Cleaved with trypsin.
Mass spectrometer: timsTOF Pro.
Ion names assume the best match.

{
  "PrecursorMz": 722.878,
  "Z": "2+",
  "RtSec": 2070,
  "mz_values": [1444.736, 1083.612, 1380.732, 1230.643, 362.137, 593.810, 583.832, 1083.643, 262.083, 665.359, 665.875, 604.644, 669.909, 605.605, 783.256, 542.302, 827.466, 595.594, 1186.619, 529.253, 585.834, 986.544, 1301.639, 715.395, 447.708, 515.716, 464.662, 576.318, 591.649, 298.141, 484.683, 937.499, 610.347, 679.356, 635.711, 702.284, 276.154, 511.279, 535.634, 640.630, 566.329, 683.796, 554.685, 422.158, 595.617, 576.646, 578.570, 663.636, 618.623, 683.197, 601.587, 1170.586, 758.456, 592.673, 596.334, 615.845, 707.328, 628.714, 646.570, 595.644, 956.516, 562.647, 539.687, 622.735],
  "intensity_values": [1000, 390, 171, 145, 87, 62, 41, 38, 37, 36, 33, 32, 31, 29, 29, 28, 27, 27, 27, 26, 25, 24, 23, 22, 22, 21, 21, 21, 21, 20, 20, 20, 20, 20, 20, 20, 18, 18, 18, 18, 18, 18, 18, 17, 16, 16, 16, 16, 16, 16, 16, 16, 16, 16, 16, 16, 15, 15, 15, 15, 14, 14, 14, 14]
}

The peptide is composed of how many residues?
Length: 12 residues.

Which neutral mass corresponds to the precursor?
1443.741 Da, calculated as (m/z − 1.00728) × 2.

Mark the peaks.
- 276.15: y2
- 758.46: y6
- 986.54: y8
- 1083.61: y9
- 542.30: y9 2+
- 1230.64: y10
- 665.36: y11 2+
- 362.14: b3
- 298.14: b3-CH4SO
- 1444.74: p

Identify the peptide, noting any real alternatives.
{"DVM[+15.9949]PEVNRVLEK": 0.99}